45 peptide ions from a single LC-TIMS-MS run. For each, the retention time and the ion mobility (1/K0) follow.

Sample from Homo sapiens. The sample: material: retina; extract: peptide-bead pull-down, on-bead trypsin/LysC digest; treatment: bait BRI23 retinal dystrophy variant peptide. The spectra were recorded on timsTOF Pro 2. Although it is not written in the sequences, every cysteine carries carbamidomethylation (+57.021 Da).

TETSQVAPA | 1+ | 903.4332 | 8.4 min | 1.089
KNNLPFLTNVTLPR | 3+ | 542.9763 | 35.6 min | 0.888
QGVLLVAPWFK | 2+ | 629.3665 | 41.9 min | 0.937
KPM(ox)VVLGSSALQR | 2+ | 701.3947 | 17.1 min | 0.995
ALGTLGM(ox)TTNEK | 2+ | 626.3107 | 18.4 min | 0.952
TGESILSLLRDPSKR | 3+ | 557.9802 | 34.0 min | 0.838
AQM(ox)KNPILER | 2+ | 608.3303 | 15.3 min | 0.936
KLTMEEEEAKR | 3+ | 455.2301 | 7.7 min | 0.772
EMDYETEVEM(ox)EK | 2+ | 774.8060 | 21.5 min | 1.026
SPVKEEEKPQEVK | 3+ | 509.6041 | 6.1 min | 0.812
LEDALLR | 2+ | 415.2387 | 19.6 min | 0.782
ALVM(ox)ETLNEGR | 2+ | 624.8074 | 23.7 min | 0.920
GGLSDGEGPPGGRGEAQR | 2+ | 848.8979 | 8.4 min | 1.039
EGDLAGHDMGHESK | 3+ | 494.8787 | 6.8 min | 0.782
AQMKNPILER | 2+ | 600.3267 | 15.2 min | 0.927
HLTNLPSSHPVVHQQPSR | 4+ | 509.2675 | 10.1 min | 0.876
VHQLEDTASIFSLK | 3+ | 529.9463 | 31.6 min | 0.833
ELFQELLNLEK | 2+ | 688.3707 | 42.1 min | 0.996
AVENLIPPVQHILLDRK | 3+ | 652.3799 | 36.1 min | 0.870
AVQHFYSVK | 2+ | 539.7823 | 12.1 min | 0.866
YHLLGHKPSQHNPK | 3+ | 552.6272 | 6.1 min | 0.814
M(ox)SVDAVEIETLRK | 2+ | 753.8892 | 27.5 min | 1.066
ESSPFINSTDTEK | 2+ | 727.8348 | 16.3 min | 0.989
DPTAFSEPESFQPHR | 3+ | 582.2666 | 22.8 min | 0.845
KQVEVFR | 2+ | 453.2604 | 9.8 min | 0.802
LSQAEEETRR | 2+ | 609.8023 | 5.7 min | 0.915
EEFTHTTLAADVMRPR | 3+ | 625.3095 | 23.5 min | 0.928
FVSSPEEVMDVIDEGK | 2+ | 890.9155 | 38.6 min | 1.106
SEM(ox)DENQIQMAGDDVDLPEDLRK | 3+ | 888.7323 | 31.3 min | 0.987
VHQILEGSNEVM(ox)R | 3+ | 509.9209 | 16.3 min | 0.837
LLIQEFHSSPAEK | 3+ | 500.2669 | 22.7 min | 0.853
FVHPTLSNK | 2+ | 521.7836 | 12.5 min | 0.891
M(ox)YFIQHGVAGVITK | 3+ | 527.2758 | 29.3 min | 0.819
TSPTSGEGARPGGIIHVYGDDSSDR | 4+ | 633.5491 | 18.1 min | 0.951
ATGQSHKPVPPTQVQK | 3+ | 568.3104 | 6.7 min | 0.823
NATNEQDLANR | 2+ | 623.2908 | 7.8 min | 0.905
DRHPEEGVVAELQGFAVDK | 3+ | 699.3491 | 34.0 min | 0.988
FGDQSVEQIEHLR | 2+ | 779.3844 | 25.6 min | 1.086
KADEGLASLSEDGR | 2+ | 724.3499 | 15.2 min | 0.987
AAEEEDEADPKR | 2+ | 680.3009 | 5.3 min | 0.916
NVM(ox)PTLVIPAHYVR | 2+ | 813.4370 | 33.3 min | 1.108
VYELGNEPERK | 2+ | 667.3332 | 11.4 min | 0.961
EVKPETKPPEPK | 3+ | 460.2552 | 6.8 min | 0.834
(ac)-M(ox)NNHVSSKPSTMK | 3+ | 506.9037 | 6.3 min | 0.792
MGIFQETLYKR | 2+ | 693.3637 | 28.2 min | 1.015